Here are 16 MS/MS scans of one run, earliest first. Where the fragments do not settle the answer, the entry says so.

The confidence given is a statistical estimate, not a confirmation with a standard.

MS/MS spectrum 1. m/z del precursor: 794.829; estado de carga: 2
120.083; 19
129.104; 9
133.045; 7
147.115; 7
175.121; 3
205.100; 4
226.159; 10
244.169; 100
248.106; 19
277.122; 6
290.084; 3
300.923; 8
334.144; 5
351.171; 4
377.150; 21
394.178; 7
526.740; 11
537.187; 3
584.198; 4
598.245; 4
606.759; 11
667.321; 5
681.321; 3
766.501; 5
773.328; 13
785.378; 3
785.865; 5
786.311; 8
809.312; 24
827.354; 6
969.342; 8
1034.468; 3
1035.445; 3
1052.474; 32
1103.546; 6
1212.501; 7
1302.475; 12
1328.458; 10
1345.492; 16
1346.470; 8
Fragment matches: 244.169 [y_2], 1052.474 [y_9], 377.150 [b_3], 248.106 [b_2], 120.083 [immonium F], 1345.492 [b_11], 606.759 [y_10 2+], 526.740 [y_9 2+], 1328.458 [b_11-NH3], 226.159 [y_2-H2O], 129.104 [y_1-H2O], 786.311 [precursor-NH3 2+], 147.115 [y_1], 1212.501 [y_10], 133.045 [immonium C(cam)], 827.354 [y_7], 277.122 [internal FE], 667.321 [y_6], 598.245 [y_10-NH3 2+], 537.187 [b_4], 1035.445 [y_9-NH3], 290.084 [internal EC(cam)], 1034.468 [y_9-H2O]
Ranking:
#1 (carb)-GFEC(cam)PQC(cam)GNHDPK (85%)
Modifications: carbamylation on the N-terminus, carbamidomethylation on C4 and carbamidomethylation on C7; Calculated monoisotopic mass: 1587.6195 Da; Matched intensity: 73%; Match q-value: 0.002

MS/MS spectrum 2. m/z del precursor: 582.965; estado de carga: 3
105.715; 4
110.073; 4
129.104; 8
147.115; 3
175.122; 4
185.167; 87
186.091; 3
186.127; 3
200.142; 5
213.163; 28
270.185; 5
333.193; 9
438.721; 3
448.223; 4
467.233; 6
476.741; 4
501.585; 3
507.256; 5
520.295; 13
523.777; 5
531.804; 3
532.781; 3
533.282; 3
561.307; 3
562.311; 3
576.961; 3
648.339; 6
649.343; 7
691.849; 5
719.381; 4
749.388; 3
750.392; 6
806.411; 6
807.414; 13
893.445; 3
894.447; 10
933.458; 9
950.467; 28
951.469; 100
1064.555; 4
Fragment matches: 520.295 [y_4], 200.142 [a_3], 691.849 [y_12 2+], 175.122 [y_1], 476.741 [y_8 2+], 448.223 [b_5-H2O], 110.073 [immonium H], 576.961 [precursor-H2O 3+]
Ranking:
#1 AGVHTTLDSC(cam)GKPFTR (60%)

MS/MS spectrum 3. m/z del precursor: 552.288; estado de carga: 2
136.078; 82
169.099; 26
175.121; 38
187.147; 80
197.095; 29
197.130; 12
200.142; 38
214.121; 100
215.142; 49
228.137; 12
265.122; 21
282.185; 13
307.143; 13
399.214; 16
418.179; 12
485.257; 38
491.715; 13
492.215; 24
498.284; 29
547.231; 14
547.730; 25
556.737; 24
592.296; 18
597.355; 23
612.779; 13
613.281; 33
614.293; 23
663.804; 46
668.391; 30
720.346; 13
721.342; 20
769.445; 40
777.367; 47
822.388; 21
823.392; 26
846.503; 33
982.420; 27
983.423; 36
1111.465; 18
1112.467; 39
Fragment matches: 136.078 [immonium Y], 769.445 [y_7], 175.121 [y_1], 668.391 [y_6], 498.284 [y_4], 597.355 [y_5], 399.214 [y_3], 307.143 [a_3], 418.179 [b_4-H2O]
Ranking:
#1 (carb)-AGYTAVVSHR (60%)

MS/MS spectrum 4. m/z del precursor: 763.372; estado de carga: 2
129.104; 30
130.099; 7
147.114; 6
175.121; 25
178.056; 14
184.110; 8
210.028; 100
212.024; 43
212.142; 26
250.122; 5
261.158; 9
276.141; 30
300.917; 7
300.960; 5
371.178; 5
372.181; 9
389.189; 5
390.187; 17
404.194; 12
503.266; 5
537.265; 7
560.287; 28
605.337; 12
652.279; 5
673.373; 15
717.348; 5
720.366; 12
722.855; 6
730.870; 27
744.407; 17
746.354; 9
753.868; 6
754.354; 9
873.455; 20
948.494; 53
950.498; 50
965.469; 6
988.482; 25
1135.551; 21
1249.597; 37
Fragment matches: 1249.597 [y_11], 276.141 [b_2], 560.287 [y_5], 730.870 [precursor-CH4SO 2+], 212.142 [b_2-CH4SO], 175.121 [y_1], 988.482 [y_9], 1135.551 [y_10], 873.455 [y_8], 390.187 [b_3], 744.407 [y_7], 673.373 [y_6], 404.194 [y_3], 754.354 [precursor-NH3 2+], 753.868 [precursor-H2O 2+], 503.266 [y_4], 652.279 [b_5]
Ranking:
#1 M(ox)KNFDEALGVNDR at M+1 (99%)
Modifications: oxidation on M1; Calculated monoisotopic mass: 1523.7038 Da; Matched intensity: 44%; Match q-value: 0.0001

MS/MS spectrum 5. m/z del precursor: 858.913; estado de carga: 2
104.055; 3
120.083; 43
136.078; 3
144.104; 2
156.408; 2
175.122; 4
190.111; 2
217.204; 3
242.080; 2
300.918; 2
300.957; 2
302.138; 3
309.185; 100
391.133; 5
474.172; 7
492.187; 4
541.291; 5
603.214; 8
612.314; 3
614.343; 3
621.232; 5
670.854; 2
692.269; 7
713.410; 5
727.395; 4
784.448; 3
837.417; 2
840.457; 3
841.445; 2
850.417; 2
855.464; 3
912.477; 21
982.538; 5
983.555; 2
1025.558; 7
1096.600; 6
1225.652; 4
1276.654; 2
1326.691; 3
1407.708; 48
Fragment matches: 912.477 [y_9], 603.214 [b_5-H2O], 1025.558 [y_10], 692.269 [b_6], 474.172 [b_4-H2O], 1096.600 [y_11], 621.232 [b_5], 391.133 [b_3], 541.291 [y_5], 175.122 [y_1], 492.187 [b_4], 727.395 [y_7], 1225.652 [y_12], 1326.691 [y_13], 104.055 [immonium M], 302.138 [internal TEA], 242.080 [b_2-H2O]
Ranking:
#1 (carb)-TDMTEAIGQSVGHTAR (90%)
Modifications: carbamylation on the N-terminus; Calculated monoisotopic mass: 1715.7897 Da; Matched intensity: 28%; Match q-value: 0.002

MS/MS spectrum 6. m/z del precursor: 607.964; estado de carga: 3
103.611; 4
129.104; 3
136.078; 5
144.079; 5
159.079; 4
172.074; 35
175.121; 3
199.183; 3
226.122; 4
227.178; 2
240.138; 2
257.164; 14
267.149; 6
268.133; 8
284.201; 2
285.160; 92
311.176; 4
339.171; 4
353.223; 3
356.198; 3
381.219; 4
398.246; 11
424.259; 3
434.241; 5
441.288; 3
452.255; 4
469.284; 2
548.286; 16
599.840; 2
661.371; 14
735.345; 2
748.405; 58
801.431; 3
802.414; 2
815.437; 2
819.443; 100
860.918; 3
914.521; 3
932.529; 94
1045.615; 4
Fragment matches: 159.079 [b_2], 129.104 [y_1-H2O], 860.918 [y_15 2+], 735.345 [y_6]
Ranking:
#1 TGENDTIKN(deam)LMEAEQK (20%)
#2 TGEN(deam)DTIKNLMEAEQK (15%)
The site of the modification is ambiguous.

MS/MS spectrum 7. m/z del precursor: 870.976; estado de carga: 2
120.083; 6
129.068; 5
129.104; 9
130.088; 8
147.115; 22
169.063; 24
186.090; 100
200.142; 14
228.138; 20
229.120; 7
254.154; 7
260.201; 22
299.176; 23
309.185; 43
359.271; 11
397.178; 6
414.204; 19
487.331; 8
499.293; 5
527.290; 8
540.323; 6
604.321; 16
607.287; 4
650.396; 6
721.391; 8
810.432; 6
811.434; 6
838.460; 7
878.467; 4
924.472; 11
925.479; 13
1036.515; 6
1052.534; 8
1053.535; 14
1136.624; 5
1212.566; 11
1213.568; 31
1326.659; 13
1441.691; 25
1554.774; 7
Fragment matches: 299.176 [b_3], 147.115 [y_1], 228.138 [b_2], 604.321 [y_5], 200.142 [a_2], 925.479 [b_8 13C], 924.472 [b_8], 129.104 [y_1-H2O], 130.088 [y_1-NH3], 721.391 [y_12 2+], 540.323 [y_5-CH4SO], 1136.624 [b_10]
Ranking:
#1 NIAPYEVHLVPVNM(ox)K at M+1 (75%)

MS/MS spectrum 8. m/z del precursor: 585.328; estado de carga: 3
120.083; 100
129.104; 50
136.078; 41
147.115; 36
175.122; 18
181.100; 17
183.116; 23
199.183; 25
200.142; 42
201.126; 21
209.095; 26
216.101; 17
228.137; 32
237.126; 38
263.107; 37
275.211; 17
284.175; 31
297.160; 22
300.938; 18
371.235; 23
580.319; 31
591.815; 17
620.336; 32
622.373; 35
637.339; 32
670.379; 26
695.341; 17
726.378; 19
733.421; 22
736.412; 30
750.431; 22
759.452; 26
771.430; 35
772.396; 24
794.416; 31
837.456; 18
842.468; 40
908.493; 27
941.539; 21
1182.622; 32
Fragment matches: 129.104 [y_1-H2O], 842.468 [y_8], 147.115 [y_1], 771.430 [y_7], 284.175 [y_2], 794.416 [b_8-H2O], 670.379 [y_6], 209.095 [b_2-NH3], 371.235 [internal TVVA], 941.539 [y_9], 695.341 [b_7-H2O]
Ranking:
#1 QPGTDITVVATGVMVHK at M+1 (90%)
Modifications: none; Calculated monoisotopic mass: 1751.9240 Da; Matched intensity: 29%; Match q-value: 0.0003

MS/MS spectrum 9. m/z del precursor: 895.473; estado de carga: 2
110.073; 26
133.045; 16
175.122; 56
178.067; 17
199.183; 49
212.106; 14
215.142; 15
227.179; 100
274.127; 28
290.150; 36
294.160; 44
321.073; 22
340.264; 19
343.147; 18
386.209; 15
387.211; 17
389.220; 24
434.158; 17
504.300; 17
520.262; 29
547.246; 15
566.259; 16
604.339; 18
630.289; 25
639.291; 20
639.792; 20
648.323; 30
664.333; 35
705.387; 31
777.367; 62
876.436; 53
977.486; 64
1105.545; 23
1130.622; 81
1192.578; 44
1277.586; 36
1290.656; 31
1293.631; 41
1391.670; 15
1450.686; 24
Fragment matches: 227.179 [b_2], 1130.622 [y_10], 199.183 [a_2], 1290.656 [y_11], 705.387 [y_6], 1450.686 [y_12], 340.264 [b_3], 604.339 [y_5], 387.211 [internal LIC(cam)], 434.158 [internal IC(cam)C(cam)], 133.045 [immonium C(cam)], 386.209 [y_3-H2O], 547.246 [internal LIC(cam)C(cam)]
Ranking:
#1 ILIC(cam)C(cam)PTNITSIEQK (90%)
Modifications: carbamidomethylation on C4 and carbamidomethylation on C5; Calculated monoisotopic mass: 1788.9114 Da; Matched intensity: 34%; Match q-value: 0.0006

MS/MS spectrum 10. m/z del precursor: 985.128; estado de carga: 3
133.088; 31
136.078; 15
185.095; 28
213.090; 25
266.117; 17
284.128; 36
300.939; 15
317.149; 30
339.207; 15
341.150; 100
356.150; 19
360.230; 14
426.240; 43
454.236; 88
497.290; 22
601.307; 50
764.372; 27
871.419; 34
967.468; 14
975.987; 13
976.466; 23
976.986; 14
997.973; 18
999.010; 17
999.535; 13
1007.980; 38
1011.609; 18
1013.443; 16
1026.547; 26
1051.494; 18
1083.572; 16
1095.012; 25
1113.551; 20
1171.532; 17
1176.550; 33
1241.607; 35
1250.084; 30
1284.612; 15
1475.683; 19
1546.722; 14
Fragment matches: 341.150 [b_4], 454.236 [b_5], 601.307 [b_6], 426.240 [a_5], 1007.980 [y_18 2+], 284.128 [b_3], 1241.607 [y_11], 871.419 [y_7], 1176.550 [y_21 2+], 1250.084 [y_22 2+], 185.095 [a_2], 764.372 [b_7], 1095.012 [y_20 2+], 213.090 [b_2], 497.290 [y_4], 1113.551 [y_9], 1475.683 [y_13], 356.150 [internal PEE], 1051.494 [y_19 2+], 266.117 [b_3-H2O], 136.078 [immonium Y], 339.207 [internal PAGL], 1546.722 [y_14], 360.230 [y_3]
Ranking:
#1 DPAGLFYSSPEELASM(ox)GAEINMEHNVK at M+1 (99%)
Modifications: oxidation on M16; Calculated monoisotopic mass: 2951.3317 Da; Matched intensity: 72%; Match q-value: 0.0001

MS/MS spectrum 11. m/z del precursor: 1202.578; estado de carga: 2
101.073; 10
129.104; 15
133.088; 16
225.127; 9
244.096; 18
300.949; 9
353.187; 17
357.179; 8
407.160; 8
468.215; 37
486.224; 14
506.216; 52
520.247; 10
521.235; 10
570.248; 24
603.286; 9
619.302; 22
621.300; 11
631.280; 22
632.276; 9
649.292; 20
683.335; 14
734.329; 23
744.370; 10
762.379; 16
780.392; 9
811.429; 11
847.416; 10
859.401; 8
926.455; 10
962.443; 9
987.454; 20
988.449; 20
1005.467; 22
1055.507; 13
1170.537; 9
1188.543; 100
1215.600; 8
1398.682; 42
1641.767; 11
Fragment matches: 1188.543 [y_10], 506.216 [y_4], 1398.682 [y_12], 468.215 [b_4-H2O], 570.248 [internal PEDID], 734.329 [y_6], 619.302 [y_5], 1005.467 [b_8], 631.280 [b_5-H2O], 988.449 [b_8-H2O 13C], 649.292 [b_5], 987.454 [b_8-H2O], 244.096 [internal QD], 353.187 [b_3-H2O], 762.379 [b_6], 486.224 [b_4], 683.335 [internal PEDIDI], 621.300 [a_5], 1641.767 [y_14], 101.073 [immonium Q], 744.370 [b_6-H2O], 520.247 [internal LQDY], 847.416 [y_7], 225.127 [b_2-H2O], 962.443 [y_8], 1170.537 [y_10-H2O], 357.179 [internal LQD], 859.401 [b_7-NH3], 407.160 [internal QDY], 1215.600 [b_10]
Ranking:
#1 ELQDYLNEPIPEDIDIKDED at M+1 (99%)
Modifications: none; Calculated monoisotopic mass: 2402.1013 Da; Matched intensity: 84%; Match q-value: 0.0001

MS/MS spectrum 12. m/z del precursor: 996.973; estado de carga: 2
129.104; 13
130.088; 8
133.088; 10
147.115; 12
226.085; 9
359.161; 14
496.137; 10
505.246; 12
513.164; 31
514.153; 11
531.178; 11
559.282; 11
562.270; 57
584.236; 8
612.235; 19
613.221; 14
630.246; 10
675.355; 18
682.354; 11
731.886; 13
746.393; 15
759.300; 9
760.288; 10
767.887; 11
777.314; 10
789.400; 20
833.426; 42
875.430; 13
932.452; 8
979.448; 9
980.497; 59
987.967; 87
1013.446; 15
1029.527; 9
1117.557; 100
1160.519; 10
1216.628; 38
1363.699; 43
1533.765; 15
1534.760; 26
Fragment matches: 1117.557 [y_11], 987.967 [precursor-H2O 2+], 980.497 [y_10], 562.270 [y_6], 1363.699 [y_13], 833.426 [y_9], 1216.628 [y_12], 513.164 [b_5-H2O], 789.400 [y_15 2+], 612.235 [b_6-H2O], 675.355 [y_7], 1013.446 [b_9], 746.393 [y_8], 613.221 [b_6-NH3], 129.104 [y_1-H2O], 731.886 [y_14 2+], 875.430 [y_17 2+], 147.115 [y_1], 505.246 [y_5], 531.178 [b_5], 682.354 [y_13 2+], 559.282 [y_11 2+], 514.153 [b_5-NH3], 1160.519 [b_10], 777.314 [b_7], 760.288 [b_7-NH3], 630.246 [b_6], 759.300 [b_7-H2O], 226.085 [b_2-H2O], 932.452 [y_18 2+], 130.088 [y_1-NH3]
Ranking:
#1 ENGDDVFVHFSAIGGD(-h2o)GFK (85%)
Modifications: dehydration on D16; Calculated monoisotopic mass: 1991.9014 Da; Matched intensity: 87%; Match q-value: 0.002

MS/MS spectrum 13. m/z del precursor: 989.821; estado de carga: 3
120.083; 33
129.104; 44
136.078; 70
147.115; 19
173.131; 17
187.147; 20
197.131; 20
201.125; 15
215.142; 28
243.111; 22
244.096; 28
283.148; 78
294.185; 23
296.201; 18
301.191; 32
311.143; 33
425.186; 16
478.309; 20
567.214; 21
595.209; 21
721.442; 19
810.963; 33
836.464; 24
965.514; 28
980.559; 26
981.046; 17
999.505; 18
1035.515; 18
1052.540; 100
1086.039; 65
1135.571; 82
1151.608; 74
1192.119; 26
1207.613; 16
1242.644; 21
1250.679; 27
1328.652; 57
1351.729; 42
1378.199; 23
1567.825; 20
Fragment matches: 1052.540 [y_10], 283.148 [a_2], 1151.608 [y_11], 136.078 [immonium Y], 1328.652 [y_24 2+], 129.104 [y_1-H2O], 1351.729 [y_13], 311.143 [b_2], 120.083 [immonium F], 965.514 [y_9], 244.096 [internal NE], 1250.679 [y_12], 836.464 [y_8], 294.185 [y_2], 243.111 [internal NQ], 478.309 [y_4], 147.115 [y_1], 1035.515 [y_10-NH3], 173.131 [internal VT-CO], 1207.613 [y_22 2+], 425.186 [b_3], 201.125 [internal VT]
Ranking:
#1 YFNQNEYEDAKNVTVVSEDTAAALFK at M+1 (90%)
Modifications: none; Calculated monoisotopic mass: 2965.3981 Da; Matched intensity: 61%; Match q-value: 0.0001

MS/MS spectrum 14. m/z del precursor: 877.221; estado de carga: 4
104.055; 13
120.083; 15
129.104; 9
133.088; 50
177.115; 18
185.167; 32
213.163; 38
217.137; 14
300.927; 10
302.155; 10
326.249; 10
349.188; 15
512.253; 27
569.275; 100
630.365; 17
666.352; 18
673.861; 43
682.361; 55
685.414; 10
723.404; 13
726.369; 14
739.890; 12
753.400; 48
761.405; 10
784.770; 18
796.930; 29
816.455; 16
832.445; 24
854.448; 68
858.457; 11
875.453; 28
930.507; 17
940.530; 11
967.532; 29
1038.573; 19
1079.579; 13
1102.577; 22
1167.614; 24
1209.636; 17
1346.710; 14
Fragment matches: 673.861 [y_13 2+], 875.453 [y_8], 1102.577 [y_11], 630.365 [y_6], 120.083 [immonium F], 1346.710 [y_13], 104.055 [immonium M], 761.405 [y_7], 129.104 [y_1-H2O]
Ranking:
#1 EEEKIVGLQTDVPLKQAFMPFGGINMANNALK at M+3 (40%)
#2 EEEKIVGLQ(deam)TDVPLKQAFMPFGGINMANNALK at M+2 (10%)
#3 EEEKIVGLQTDVPLKQ(deam)AFMPFGGINMANNALK at M+2 (10%)
The extra dalton could be deamidation or an isotope peak.

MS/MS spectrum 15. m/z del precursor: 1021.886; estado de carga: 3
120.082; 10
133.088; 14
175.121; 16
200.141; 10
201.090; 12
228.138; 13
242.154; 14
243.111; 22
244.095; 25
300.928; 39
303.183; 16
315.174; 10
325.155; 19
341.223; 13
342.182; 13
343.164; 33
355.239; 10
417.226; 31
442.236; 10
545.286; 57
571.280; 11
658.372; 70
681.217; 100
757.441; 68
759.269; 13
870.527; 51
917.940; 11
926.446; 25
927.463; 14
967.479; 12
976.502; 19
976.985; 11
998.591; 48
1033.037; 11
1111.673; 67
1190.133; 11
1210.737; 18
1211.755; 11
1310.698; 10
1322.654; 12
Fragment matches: 658.372 [y_6], 757.441 [y_7], 1111.673 [y_10], 545.286 [y_5], 870.527 [y_8], 998.591 [y_9], 343.164 [b_3], 417.226 [y_4], 926.446 [b_17 2+], 244.095 [b_2], 243.111 [internal NQ], 325.155 [b_3-H2O], 1210.737 [y_11], 175.121 [y_1], 303.183 [y_3], 242.154 [internal LQ], 228.138 [internal IN], 341.223 [internal QVL], 342.182 [internal VNQ], 967.479 [b_18-NH3 2+], 571.280 [b_5], 917.940 [b_17-NH3 2+], 1310.698 [y_24 2+], 200.141 [internal IN-CO], 315.174 [a_3], 355.239 [internal LQL], 442.236 [b_4]
Ranking:
#1 ENVVEINC(cam)HGGITSVNQVLQLVLQNGAR at M+2 (98%)
Modifications: carbamidomethylation on C8; Calculated monoisotopic mass: 3060.5775 Da; Matched intensity: 72%; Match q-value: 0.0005

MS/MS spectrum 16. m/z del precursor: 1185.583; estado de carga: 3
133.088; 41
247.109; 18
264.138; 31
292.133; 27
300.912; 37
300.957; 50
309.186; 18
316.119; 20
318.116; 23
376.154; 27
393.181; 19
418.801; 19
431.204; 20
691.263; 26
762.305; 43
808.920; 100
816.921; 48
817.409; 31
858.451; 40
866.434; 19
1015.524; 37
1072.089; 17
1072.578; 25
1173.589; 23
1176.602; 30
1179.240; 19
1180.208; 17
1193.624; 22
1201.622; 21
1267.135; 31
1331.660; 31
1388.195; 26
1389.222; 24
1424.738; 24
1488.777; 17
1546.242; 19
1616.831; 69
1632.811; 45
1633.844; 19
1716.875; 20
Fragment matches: 808.920 [y_14 2+], 1616.831 [y_14], 762.305 [b_7-NH3], 858.451 [y_15 2+], 1015.524 [y_18 2+], 1267.135 [y_22 2+], 1331.660 [y_23 2+], 264.138 [a_2], 292.133 [b_2], 376.154 [b_3-NH3], 691.263 [b_6-NH3], 1388.195 [y_24 2+], 1193.624 [y_21 2+], 316.119 [internal ADE], 393.181 [b_3], 1179.240 [precursor-H2O 3+], 1072.089 [y_19 2+]
Ranking:
#1 QYTADEALEM(ox)GWINTVVPVAEVEKETMAWAR at M+1 (50%)
#2 QYTADEALEMGW(ox)INTVVPVAEVEKETMAWAR at M+1 (20%)
#3 Q(deam)YTADEALEM(ox)GWINTVVPVAEVEKETMAWAR (15%)

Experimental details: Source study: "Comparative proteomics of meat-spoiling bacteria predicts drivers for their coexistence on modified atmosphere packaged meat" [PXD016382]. Conditions of this sample: material: bacterial cells; medium: meat simulation medium; time: exponential growth phase. The proteins underwent trypsin digestion. The mass spectrometer used was Q Exactive HF-X, with HCD as the fragmentation method.